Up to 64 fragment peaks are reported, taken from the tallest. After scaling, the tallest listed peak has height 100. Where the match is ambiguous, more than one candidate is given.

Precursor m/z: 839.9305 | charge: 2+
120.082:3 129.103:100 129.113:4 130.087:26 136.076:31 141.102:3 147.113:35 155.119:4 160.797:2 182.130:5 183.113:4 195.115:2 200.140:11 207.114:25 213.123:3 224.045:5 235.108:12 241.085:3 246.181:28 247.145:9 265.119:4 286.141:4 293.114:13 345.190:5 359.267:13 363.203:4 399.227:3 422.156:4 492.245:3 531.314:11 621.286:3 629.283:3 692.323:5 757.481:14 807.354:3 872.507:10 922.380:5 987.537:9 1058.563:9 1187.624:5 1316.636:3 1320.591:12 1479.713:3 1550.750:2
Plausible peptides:
  KAYEEAN(+0.98)DLLGDIVK | firm, 99%
Modified residues: deamidation on N7
Elemental formula: C74H119N17O27
Calculated monoisotopic mass: 1677.8461 Da
Explained intensity: 90%
Bonds covered: 12 of 14
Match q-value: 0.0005
Source protein: Pyruvate carboxylase (SMACR_05967, A0A8S8ZUM7)
Precursor neutral mass: 1677.846 Da
Order not shown by the fragments: G11-D12
Annotation:
y1-18	129.103
y1-17	130.087
Y immonium	136.076
y1	147.113
b2-18	182.130
b2-17	183.113
b2	200.140
internal AY-28	207.114
internal AY	235.108
y2	246.181
internal YE-28	265.119
internal LGD	286.141
internal YE	293.114
b3-18	345.190
y3	359.267
b3	363.203
internal DLLG	399.227
internal YEE	422.156
b4	492.245
y5	531.314
b5	621.286
b6	692.323
y7	757.481
b7	807.354
y8	872.507
b8	922.380
y9	987.537
y10	1058.563
y11	1187.624
b12	1320.591
y13	1479.713
y14	1550.750

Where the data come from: This one is from Sordaria macrospora. The sample: material: mycelium, biotin affinity-enriched proteins; medium: Biomalt maize medium. Protein digestion was performed with trypsin. Instrument used: Q Exactive HF. Fragment m/z values are singly charged equivalents where a charge could be assigned, and as recorded otherwise.